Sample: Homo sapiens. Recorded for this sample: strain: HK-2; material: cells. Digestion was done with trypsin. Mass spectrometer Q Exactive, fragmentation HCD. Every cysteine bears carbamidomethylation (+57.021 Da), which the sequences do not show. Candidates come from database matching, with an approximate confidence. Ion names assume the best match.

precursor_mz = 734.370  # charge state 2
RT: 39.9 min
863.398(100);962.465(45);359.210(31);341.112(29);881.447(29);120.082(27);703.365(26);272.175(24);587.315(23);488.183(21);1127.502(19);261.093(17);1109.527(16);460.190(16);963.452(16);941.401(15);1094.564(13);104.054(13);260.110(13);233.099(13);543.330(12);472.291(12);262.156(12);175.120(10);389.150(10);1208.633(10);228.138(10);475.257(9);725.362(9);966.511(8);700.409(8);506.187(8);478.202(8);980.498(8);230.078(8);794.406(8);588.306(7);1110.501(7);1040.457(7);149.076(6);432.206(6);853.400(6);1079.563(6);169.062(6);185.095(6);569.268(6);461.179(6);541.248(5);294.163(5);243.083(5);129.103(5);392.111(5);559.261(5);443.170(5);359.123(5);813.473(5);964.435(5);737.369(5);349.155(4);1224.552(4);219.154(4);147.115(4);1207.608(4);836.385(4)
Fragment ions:
- 104.054: Imm-M
- 129.103: y1-H2O
- 147.115: y1
- 233.099: a2
- 243.083: b2-H2O
- 261.093: b2
- 475.257: y4
- 569.268: b5-H2O
- 725.362: precursor-H2O^2+
- 794.406: y7
- 881.447: y8
- 980.498: y9
- 1094.564: y10
Suggested sequence: EMINVSGYVAQEK, probability 98%
Modified residues: none
Molecular formula: C63H102N16O22S
Calculated monoisotopic mass: 1466.7075 Da
Precursor neutral mass: 1466.725 Da
Order not fixed by the main ion series: E1-M2, G7-V9, A10-E12